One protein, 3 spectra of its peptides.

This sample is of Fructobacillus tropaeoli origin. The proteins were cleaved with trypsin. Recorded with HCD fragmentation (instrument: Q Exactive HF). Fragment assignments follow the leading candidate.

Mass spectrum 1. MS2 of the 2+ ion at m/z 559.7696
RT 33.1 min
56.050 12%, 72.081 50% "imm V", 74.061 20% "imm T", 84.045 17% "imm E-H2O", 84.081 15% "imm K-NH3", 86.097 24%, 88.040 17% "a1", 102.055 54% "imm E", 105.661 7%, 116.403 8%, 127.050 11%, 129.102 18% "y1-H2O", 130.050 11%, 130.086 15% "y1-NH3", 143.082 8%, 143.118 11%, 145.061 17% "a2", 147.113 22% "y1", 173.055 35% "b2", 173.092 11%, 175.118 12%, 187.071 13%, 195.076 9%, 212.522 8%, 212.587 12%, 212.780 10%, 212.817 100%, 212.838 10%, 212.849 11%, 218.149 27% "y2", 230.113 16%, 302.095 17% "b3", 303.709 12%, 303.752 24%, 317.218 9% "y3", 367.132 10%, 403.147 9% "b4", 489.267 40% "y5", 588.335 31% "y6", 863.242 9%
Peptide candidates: {"N[Deamidated]GETQVGDVAK": "secure, 98%"}

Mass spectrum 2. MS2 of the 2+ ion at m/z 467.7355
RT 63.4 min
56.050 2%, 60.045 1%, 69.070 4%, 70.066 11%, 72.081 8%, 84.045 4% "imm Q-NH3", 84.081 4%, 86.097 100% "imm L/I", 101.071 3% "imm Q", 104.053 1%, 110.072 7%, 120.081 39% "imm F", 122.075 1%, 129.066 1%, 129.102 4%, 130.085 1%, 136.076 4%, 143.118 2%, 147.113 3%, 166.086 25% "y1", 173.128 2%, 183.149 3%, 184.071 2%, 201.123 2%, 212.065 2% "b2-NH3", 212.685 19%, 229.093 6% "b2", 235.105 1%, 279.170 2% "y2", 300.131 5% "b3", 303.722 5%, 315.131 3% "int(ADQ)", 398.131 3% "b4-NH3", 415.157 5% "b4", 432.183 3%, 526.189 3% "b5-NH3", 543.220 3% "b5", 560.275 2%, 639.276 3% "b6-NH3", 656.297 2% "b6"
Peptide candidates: {"NNADQLIF": "secure, 99%"}

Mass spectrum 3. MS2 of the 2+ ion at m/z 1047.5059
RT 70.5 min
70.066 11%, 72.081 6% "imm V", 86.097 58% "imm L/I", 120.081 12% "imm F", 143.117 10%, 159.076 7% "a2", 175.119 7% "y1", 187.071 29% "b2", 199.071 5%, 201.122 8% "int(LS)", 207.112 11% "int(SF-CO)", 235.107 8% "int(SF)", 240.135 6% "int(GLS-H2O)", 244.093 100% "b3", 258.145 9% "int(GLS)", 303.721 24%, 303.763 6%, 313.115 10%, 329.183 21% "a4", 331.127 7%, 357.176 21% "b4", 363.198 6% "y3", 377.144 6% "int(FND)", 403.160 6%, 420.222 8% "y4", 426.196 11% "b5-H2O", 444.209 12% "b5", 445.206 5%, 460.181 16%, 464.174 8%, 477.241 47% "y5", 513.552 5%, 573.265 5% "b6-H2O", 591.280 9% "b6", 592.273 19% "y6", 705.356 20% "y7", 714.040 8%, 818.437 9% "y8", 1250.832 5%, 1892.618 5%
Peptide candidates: {"DAGLSFNDIDEVILN[Deamidated]GGSTR": "secure, 99%"}

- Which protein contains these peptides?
  Chaperone protein DnaK (dnaK, A0ABN9YJH5).

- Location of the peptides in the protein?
  NGETQVGDVAK (44-54), DAGLSFNDIDEVILNGGSTR (297-316), NNADQLIF (508-515).

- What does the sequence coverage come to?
  Coverage by residue: 39 of 615 (6%).